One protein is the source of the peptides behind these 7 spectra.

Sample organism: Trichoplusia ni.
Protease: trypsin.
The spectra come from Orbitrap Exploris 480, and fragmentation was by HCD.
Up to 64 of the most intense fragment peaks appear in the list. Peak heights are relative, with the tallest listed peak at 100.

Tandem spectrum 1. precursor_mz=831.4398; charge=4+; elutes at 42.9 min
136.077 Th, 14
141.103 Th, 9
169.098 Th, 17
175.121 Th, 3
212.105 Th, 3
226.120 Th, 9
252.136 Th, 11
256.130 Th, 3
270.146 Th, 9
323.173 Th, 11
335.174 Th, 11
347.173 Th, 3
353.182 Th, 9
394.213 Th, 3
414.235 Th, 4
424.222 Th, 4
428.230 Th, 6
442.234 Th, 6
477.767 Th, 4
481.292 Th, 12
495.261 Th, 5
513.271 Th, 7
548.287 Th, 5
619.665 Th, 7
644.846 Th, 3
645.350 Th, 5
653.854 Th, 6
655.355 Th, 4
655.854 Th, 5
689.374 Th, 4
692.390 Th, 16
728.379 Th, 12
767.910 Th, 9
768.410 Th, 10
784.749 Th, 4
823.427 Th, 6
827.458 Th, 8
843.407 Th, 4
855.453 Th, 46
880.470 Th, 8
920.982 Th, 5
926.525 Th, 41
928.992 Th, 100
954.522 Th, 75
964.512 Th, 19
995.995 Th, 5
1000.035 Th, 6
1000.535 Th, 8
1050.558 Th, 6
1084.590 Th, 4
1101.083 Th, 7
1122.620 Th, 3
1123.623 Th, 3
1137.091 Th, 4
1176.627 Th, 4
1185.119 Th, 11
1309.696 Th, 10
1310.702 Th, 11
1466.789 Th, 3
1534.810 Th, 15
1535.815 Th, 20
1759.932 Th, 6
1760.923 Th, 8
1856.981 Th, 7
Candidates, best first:
1. RQPVPGGYVPATTAAPPQPQPQKIDYNLYR: 99%
Ions assigned:
136.077  Imm-Y
141.103  internal PA-CO
169.098  internal PA
175.121  y1
212.105  internal PGG
226.120  internal QP
252.136  internal PAT-H2O
270.146  internal PAT
323.173  internal PPQ
394.213  internal APPQ
428.230  b8^2+
442.234  internal PATTA
477.767  b9^2+
481.292  b4
513.271  internal PATTAA
548.287  y4-NH3
619.665  y15^3+
653.854  b13-H2O^2+
655.355  y10^2+
655.854  y10^2+ isotope
689.374  b14-H2O^2+
692.390  b7
728.379  y5
767.910  y12^2+
768.410  y12^2+ isotope
827.458  b24^3+
843.407  y6
855.453  b8
880.470  y14^2+
926.525  a9
928.992  y15^2+
954.522  b9
964.512  y16^2+
1000.035  y17^2+
1000.535  y17^2+ isotope
1050.558  y18^2+
1084.590  y8
1101.083  y19^2+
1122.620  b11
1123.623  b11 isotope
1185.119  y21^2+
1309.696  y10
1310.702  y10 isotope
1466.789  b15
1534.810  y12
1535.815  y12 isotope
1759.932  y14
1760.923  y14 isotope
1856.981  y15

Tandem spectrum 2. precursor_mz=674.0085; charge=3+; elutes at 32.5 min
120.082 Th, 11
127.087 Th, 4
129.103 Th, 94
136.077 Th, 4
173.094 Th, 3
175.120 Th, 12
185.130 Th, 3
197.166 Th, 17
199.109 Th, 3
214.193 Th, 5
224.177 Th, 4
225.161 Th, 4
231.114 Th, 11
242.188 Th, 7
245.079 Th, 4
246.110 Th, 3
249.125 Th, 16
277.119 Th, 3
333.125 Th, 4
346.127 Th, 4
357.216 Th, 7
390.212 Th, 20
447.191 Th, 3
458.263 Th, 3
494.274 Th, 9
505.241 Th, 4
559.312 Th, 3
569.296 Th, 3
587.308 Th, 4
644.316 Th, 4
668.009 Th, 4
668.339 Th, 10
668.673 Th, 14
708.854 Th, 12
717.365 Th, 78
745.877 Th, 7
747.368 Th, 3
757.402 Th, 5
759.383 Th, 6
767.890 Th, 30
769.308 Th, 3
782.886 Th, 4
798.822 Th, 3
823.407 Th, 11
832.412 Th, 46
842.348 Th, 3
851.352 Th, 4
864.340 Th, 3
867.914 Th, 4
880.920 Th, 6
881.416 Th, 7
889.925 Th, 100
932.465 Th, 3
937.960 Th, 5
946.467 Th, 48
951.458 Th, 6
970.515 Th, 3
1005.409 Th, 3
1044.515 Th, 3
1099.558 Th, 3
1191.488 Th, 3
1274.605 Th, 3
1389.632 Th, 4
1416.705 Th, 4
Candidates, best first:
1. KIDETPGYENVIRDSQR: 99%
Ions assigned:
136.077  Imm-Y
175.120  y1
199.109  internal TP
214.193  a2
224.177  b2-H2O
225.161  b2-NH3
242.188  b2
245.079  internal DE
346.127  internal DET
357.216  b3
390.212  y3
447.191  internal PGYE
494.274  y8^2+
505.241  y4
559.312  a5
569.296  b5-H2O
587.308  b5
644.316  y5-NH3
668.009  precursor-H2O^3+
668.339  precursor-NH3^3+
668.673  precursor-NH3^3+ isotope
708.854  y12-NH3^2+
717.365  y12^2+
757.402  y6-NH3
759.383  y13-NH3^2+
767.890  y13^2+
823.407  y14-H2O^2+
832.412  y14^2+
880.920  y15-H2O^2+
881.416  y15-NH3^2+
889.925  y15^2+
937.960  y16-NH3^2+
946.467  y16^2+
970.515  y8-NH3
1099.558  y9-NH3
1416.705  y12-NH3

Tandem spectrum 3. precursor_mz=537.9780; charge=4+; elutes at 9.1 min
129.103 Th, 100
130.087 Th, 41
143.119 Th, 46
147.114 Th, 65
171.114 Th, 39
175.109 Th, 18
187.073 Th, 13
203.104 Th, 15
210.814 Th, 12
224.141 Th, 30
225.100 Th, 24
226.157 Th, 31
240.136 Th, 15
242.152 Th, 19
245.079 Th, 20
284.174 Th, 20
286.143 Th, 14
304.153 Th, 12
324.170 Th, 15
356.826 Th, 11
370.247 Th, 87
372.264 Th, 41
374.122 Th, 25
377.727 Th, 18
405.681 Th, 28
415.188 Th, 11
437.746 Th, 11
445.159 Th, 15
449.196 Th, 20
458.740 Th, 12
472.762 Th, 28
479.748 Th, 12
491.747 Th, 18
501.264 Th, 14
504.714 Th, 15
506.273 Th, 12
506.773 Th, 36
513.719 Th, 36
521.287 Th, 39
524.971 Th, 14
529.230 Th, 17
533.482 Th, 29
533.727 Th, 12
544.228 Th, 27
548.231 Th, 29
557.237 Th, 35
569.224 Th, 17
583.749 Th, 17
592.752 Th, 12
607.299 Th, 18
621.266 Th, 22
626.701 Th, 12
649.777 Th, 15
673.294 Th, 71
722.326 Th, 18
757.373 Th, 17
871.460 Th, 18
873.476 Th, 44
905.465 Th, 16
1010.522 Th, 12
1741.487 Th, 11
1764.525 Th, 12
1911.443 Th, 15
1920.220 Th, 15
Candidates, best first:
1. RESNADHSESAGGEDGHEHK: 99%
Ions assigned:
129.103  y1-H2O
130.087  y1-NH3
147.114  y1
203.104  y5^3+
284.174  y2
304.153  y5^2+
405.681  b7^2+
449.196  b8^2+
504.714  b9-H2O^2+
513.719  b9^2+
533.482  precursor-H2O^4+
533.727  precursor-NH3^4+
548.231  b10-H2O^2+
557.237  b10^2+
583.749  b11-H2O^2+
592.752  b11^2+
607.299  y5
621.266  b12^2+
649.777  b13^2+
673.294  b6
722.326  y6

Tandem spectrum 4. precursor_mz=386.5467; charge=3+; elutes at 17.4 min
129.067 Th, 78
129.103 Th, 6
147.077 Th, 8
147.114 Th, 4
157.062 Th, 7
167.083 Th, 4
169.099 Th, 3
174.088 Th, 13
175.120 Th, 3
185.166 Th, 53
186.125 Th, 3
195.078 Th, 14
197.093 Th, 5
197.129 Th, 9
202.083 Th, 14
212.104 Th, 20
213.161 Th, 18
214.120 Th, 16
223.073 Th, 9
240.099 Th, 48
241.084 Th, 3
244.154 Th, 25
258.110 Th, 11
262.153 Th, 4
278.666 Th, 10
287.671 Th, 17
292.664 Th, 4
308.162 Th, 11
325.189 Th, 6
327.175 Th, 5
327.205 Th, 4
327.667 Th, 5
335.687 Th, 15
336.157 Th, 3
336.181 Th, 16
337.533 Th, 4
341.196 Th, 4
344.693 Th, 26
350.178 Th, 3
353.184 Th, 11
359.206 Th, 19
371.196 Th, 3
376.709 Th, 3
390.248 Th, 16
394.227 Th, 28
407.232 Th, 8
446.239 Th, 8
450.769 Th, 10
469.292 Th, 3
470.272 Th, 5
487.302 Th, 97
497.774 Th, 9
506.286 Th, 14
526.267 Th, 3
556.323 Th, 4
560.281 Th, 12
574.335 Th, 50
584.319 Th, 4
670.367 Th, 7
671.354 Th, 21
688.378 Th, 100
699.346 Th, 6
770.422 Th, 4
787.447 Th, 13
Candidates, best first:
1. EQLVNSPSRK: 99%
Ions assigned:
129.103  y1-H2O
147.114  y1
174.088  internal NS-CO
185.166  internal LV-CO
186.125  internal VN-CO
202.083  internal NS
213.161  internal LV
214.120  internal VN
240.099  b2-H2O
241.084  b2-NH3
244.154  y4^2+
258.110  b2
278.666  y5-H2O^2+
287.671  y5^2+
327.205  internal LVN
335.687  y6-H2O^2+
336.181  y6-NH3^2+
341.196  internal PSR
344.693  y6^2+
353.184  b3-H2O
371.196  b3
390.248  y3
394.227  y7^2+
450.769  y8^2+
469.292  y4-H2O
470.272  y4-NH3
487.302  y4
506.286  y9-NH3^2+
556.323  y5-H2O
574.335  y5
670.367  y6-H2O
671.354  y6-NH3
688.378  y6
770.422  y7-NH3
787.447  y7

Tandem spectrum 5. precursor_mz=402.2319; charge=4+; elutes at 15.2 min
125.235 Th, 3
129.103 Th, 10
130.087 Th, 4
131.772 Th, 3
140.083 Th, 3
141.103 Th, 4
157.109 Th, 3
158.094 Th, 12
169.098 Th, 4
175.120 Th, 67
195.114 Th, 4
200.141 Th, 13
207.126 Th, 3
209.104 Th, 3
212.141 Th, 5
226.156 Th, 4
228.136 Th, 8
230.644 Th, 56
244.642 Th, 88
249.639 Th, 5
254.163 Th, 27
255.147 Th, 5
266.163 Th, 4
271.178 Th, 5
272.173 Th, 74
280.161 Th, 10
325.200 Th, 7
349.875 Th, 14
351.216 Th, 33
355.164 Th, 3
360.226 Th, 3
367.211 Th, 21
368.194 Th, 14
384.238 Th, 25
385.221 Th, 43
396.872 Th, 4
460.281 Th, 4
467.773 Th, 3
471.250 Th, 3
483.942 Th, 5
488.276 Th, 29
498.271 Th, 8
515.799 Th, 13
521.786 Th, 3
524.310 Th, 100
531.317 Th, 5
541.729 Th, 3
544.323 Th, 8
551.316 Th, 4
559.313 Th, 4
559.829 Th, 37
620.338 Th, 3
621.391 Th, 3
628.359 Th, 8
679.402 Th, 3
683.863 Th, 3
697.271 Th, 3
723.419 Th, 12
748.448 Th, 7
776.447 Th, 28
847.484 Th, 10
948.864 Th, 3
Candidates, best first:
1. RPPHAPARPKPEPR: 99%
Ions assigned:
141.103  internal AP-CO
157.109  y1-H2O
158.094  y1-NH3
169.098  internal AP
175.120  y1
195.114  internal PP
209.104  internal HA
226.156  internal PK
244.642  b4^2+
249.639  y4^2+
254.163  b2
255.147  y2-NH3
272.173  y2
280.161  b5^2+
325.200  internal PAR
349.875  y9^3+
351.216  b3
460.281  a4
471.250  b4-NH3
483.942  y13^3+
488.276  b4
498.271  y4
515.799  y9-NH3^2+
524.310  y9^2+
531.317  a5
551.316  y10-NH3^2+
559.313  b5
559.829  y10^2+
628.359  y11^2+
723.419  y6

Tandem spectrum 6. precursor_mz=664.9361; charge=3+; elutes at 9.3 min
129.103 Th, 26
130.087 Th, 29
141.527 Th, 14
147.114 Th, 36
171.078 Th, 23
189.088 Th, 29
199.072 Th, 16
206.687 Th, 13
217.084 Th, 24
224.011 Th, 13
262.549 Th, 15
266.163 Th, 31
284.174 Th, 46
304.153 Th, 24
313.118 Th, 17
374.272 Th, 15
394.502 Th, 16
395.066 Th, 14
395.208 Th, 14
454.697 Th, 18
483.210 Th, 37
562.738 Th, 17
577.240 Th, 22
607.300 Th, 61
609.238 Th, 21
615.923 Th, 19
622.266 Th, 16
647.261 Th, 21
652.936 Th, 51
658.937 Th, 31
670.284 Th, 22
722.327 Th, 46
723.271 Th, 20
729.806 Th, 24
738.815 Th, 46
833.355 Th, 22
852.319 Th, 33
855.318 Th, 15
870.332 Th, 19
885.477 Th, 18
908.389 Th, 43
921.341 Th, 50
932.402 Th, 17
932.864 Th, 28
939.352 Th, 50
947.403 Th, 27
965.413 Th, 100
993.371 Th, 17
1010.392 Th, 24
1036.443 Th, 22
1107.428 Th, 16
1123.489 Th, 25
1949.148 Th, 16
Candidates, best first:
1. ESNADHSESAGGEDGHEHK: 99%
Ions assigned:
129.103  y1-H2O
130.087  y1-NH3
147.114  y1
189.088  a2
199.072  b2-H2O
217.084  b2
266.163  y2-H2O
284.174  y2
304.153  y5^2+
313.118  b3-H2O
395.208  y3-H2O
454.697  y8^2+
483.210  y9^2+
607.300  y5
658.937  precursor-H2O^3+
670.284  y13^2+
722.327  y6
723.271  b7-H2O
729.806  y14-H2O^2+
738.815  y14^2+
833.355  y7-H2O
852.319  b8-H2O
855.318  b17^2+
870.332  b8
908.389  y8
939.352  b9-H2O
947.403  y9-H2O
965.413  y9
1010.392  b10-H2O
1036.443  y10
1123.489  y11

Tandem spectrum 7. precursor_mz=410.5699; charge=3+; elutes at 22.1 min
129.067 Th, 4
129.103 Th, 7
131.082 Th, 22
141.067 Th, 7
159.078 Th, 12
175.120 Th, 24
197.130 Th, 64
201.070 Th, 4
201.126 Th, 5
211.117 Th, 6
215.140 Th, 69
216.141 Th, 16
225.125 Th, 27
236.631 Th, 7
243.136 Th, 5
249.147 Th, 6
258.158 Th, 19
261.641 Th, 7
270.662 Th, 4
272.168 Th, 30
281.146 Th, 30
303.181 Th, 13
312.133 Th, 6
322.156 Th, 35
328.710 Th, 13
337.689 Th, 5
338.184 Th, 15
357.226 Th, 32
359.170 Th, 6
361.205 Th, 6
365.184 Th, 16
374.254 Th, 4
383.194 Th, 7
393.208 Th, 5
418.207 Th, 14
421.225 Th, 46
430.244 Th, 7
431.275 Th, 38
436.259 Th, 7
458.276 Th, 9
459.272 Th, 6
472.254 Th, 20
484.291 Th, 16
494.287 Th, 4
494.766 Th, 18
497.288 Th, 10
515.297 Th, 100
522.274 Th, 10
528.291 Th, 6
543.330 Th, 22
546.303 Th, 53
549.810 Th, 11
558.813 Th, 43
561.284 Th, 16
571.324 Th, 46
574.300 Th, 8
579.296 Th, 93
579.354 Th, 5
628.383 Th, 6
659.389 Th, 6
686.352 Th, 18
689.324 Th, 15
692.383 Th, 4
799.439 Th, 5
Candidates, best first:
1. ISRDVLDGARK: 99%
Ions assigned:
129.103  y1-H2O
201.126  b2
216.141  y4^2+
236.631  b4^2+
357.226  b3
359.170  internal SRD
374.254  y3
431.275  y4
472.254  b4
484.291  internal RDVL
515.297  y9^2+
528.291  y5-H2O
543.330  a5
546.303  y5
549.810  y10-H2O^2+
558.813  y10^2+
571.324  b5
659.389  y6
799.439  b7

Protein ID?
Cyclin-T-like (LOC113504303, A0A7E5WQB7).

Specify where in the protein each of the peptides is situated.
EQLVNSPSRK (13-22), RQPVPGGYVPATTAAPPQPQPQKIDYNLYR (305-334), RPPHAPARPKPEPR (476-489), KIDETPGYENVIRDSQR (573-589), RESNADHSESAGGEDGHEHK (644-663), ESNADHSESAGGEDGHEHK (645-663), ISRDVLDGARK (759-769).

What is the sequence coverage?
13% coverage, from 102 of 804 residues.